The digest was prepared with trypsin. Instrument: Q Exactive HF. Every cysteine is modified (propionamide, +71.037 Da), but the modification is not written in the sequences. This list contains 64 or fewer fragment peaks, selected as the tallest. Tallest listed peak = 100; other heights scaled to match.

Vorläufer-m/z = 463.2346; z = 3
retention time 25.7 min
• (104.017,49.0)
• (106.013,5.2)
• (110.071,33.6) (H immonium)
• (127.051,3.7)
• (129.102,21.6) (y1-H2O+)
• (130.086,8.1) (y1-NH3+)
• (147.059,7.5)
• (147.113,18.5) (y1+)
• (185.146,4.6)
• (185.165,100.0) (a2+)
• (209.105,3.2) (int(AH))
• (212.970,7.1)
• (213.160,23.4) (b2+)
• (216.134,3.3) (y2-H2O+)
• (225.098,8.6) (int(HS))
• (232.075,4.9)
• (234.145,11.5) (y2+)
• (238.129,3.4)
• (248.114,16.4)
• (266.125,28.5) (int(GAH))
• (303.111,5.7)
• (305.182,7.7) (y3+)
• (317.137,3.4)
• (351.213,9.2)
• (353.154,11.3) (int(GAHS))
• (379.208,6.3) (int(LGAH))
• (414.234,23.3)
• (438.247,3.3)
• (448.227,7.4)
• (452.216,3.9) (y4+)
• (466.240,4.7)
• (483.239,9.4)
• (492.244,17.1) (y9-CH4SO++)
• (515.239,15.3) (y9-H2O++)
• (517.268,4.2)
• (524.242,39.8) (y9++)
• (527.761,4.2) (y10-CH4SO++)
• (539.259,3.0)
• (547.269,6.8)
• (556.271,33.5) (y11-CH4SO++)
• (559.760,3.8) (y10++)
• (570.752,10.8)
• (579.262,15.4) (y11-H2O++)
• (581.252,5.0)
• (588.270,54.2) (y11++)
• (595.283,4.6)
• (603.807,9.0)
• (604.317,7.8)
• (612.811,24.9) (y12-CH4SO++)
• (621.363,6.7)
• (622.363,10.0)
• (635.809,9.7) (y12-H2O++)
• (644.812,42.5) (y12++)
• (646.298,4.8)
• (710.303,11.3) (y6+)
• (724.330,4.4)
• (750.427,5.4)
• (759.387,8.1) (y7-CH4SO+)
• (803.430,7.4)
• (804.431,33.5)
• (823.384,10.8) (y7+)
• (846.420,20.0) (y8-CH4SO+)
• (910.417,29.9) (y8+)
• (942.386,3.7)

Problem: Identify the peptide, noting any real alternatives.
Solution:
1. VLGAHSLEEM(ox)ASK, confident

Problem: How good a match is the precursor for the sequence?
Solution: By calculation the m/z is 463.2344, which means an error of +0.5 ppm.